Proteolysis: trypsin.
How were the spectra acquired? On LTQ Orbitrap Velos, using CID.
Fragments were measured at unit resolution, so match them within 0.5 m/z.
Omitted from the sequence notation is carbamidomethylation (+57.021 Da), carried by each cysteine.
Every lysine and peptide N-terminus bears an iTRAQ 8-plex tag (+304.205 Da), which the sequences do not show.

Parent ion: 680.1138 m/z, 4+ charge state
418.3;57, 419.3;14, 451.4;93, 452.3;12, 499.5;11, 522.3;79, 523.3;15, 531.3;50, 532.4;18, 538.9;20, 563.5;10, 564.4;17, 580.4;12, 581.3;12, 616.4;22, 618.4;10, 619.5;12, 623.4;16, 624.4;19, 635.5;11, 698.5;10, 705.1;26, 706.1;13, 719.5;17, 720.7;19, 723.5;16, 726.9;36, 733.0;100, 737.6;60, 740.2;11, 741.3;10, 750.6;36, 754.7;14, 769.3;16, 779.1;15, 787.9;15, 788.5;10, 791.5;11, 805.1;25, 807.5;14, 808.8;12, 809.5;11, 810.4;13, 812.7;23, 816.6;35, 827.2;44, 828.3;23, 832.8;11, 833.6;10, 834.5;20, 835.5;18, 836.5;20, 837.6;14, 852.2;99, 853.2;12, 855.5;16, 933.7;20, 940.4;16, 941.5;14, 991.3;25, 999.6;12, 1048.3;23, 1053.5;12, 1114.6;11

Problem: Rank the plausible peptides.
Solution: FEPIHGDFLLTGAYDNTAK
Estimated probability: 99%
Alternative assignments: none in contention

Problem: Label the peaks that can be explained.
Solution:
852.2 → b13²⁺
451.4 → y1
522.3 → y2
737.6 → b10²⁺ or y4
816.6 → b12²⁺
991.3 → b15²⁺
1048.3 → b16²⁺
933.7 → b14²⁺
834.5 → y5-H2O
624.4 → b8²⁺
719.5 → y4-H2O
623.4 → y3
787.9 → b11²⁺
523.3 → y2+i
791.5 → b4
809.5 → y12²⁺